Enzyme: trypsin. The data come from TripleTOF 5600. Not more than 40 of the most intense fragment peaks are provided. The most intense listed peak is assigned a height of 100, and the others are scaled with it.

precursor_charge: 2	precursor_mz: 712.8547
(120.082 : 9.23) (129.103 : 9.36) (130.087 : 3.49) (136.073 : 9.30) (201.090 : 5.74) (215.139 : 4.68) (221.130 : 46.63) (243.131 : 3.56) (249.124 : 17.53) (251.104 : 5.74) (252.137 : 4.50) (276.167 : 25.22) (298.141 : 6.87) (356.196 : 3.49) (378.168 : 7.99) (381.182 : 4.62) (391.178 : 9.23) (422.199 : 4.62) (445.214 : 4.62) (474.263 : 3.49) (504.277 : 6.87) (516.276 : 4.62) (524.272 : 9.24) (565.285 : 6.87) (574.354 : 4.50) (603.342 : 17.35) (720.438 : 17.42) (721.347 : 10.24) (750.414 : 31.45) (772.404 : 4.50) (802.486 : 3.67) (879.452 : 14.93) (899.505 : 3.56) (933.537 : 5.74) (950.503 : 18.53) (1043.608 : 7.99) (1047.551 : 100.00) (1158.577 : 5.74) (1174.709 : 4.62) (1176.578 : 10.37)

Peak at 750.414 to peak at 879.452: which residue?
Difference 129.038, in line with glutamate (E) (residue mass 129.043).

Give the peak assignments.
ion	m/z
y2+	276.167
y4+	504.277
y5+	603.342
y6+	750.414
y7+	879.452
y8+	950.503
y9+	1047.551
y9++	524.272
y10+	1176.578
b2+	249.124
b3+	378.168
y10-H2O+	1158.577
a2+	221.130
int. EPA	298.141
imm. F	120.082

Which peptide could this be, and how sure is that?
1. TFEPAEFVIDTR - 0.99

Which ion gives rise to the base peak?
m/z 1047.551 is y9+: the last 9 residues (PAEFVIDTR), charge 1+.

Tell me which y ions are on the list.
y2, y4, y5, y6, y7, y8, y9 and y10.

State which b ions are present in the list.
b2 and b3.